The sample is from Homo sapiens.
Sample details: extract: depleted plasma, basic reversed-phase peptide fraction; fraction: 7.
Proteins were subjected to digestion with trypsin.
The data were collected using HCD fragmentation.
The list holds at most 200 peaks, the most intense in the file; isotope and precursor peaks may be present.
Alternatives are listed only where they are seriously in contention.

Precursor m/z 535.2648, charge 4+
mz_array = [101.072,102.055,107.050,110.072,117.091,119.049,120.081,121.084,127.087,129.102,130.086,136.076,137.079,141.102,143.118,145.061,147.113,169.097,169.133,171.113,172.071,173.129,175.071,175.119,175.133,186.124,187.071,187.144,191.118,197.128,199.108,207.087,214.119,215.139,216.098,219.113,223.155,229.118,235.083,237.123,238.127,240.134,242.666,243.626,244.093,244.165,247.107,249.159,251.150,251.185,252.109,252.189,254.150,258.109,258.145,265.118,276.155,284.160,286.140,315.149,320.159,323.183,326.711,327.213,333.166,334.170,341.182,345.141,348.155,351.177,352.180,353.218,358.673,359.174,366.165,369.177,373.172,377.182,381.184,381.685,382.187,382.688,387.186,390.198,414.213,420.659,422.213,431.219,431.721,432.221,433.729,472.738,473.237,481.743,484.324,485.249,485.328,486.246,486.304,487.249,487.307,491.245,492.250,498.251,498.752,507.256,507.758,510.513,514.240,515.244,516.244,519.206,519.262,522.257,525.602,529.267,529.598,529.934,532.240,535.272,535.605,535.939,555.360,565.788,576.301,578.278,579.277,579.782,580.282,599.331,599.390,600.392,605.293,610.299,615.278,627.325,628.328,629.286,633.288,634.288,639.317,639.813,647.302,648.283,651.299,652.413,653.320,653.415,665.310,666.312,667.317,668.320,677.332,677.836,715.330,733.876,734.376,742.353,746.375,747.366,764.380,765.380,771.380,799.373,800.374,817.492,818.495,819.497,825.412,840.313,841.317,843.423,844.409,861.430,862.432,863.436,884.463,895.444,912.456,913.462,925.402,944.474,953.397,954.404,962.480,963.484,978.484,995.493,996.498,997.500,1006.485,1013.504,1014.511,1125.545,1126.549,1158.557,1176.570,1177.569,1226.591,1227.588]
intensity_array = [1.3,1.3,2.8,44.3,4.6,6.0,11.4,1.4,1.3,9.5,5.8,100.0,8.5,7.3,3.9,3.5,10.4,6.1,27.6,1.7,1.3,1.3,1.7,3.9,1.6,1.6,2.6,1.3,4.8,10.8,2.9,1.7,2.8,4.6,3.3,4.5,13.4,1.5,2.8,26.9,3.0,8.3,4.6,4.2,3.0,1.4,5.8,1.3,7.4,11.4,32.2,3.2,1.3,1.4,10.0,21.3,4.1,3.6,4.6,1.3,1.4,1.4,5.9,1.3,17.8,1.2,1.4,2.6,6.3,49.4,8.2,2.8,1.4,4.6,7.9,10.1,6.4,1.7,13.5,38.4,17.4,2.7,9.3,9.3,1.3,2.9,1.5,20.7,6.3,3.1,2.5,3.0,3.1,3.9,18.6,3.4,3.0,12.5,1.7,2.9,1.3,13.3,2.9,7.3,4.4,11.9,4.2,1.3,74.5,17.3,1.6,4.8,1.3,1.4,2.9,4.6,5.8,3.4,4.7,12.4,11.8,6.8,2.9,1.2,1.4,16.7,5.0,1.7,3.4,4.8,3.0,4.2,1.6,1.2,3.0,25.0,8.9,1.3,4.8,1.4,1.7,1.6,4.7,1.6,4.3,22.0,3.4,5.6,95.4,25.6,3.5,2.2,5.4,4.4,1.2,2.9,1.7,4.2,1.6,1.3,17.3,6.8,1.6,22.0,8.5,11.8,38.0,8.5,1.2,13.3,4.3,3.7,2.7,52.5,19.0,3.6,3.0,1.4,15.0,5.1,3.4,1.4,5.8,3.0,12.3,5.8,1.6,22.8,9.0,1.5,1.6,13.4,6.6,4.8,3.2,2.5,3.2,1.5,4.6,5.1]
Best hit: HNVYIN[Deamidated]GITYTPVSSTNEK (very strong, 99%)
Modified residues: deamidation on N6; Elemental formula: C94H144N24O33; Precursor error: -1.2 ppm; Share of listed intensity explained: 70%; Bond coverage: 17 of 18; Protein: Alpha-2-macroglobulin (A2M, P01023); Protein positions: 646-664; Protein's organism: Homo sapiens
Fragment annotation:
- imm(E), 102.055
- imm(H), 110.072
- y1-H2O, 129.102
- y1-NH3, 130.086
- imm(Y), 136.076
- imm(Y)+i, 137.079
- GI-CO internal, 143.118
- y1, 147.113
- PV-CO internal, 169.133
- GI internal, 171.113
- SS internal, 175.071
- NV-CO internal, 186.124
- IT-CO internal, 187.144
- PV internal, 197.128
- TP internal, 199.108
- NV internal, 214.119
- IT internal, 215.139
- TN internal, 216.098
- IN[Deamidated] internal, 229.118
- b2-NH3, 235.083
- y4-H2O^2, 237.123
- NE internal, 244.093
- TY-H2O internal, 247.107
- b2, 252.109
- y2-H2O, 258.145
- TY internal, 265.118
- y2, 276.155
- PVS internal, 284.160
- IN[Deamidated]G internal, 286.140
- a3, 323.183
- b3-H2O, 333.166
- b3-H2O+i, 334.170
- TNE internal, 345.141
- TYT-H2O internal, 348.155
- b3, 351.177
- b3+i, 352.180
- TYT internal, 366.165
- y3-NH3, 373.172
- NVY internal, 377.182
- N[Deamidated]GIT internal, 387.186
- y3, 390.198
- y8-H2O^2, 422.213
- y8^2, 431.219
- y8^2+i, 431.721
- y8^2+2i, 432.221
- y9-H2O^2, 472.738
- y4-H2O, 473.237
- y9^2, 481.743
- a4, 486.246
- a4+i, 487.249
- y4, 491.245
- y4+i, 492.250
- b9-H2O^2, 498.251
- b9-H2O^2+i, 498.752
- b9^2, 507.256
- b9^2+i, 507.758
- b4, 514.240
- b4+i, 515.244
- b4+2i, 516.244
- y5, 578.278
- y5+i, 579.277
- y5+2i, 580.282
- a5, 599.331
- b5-NH3, 610.299
- b5, 627.325
- b5+i, 628.328
- b11^2, 639.317
- b11^2+i, 639.813
- y6-H2O, 647.302
- y6-NH3, 648.283
- y6, 665.310
- y6+i, 666.312
- y6+2i, 667.317
- y6+3i, 668.320
- b6, 742.353
- y7-H2O, 746.375
- y7, 764.380
- y7+i, 765.380
- a7, 771.380
- b7, 799.373
- b7+i, 800.374
- y8-H2O, 843.423
- y8-NH3, 844.409
- y8, 861.430
- y8+i, 862.432
- y8+2i, 863.436
- a8, 884.463
- b8, 912.456
- b8+i, 913.462
- y9-H2O, 944.474
- y9, 962.480
- y9+i, 963.484
- b9-H2O, 995.493
- b9-H2O+i, 996.498
- b9-H2O+2i, 997.500
- b9, 1013.504
- b9+i, 1014.511
- y10, 1125.545
- y10+i, 1126.549
- b10-H2O, 1158.557
- b10, 1176.570
- b10+i, 1177.569
- y11, 1226.591
- y11+i, 1227.588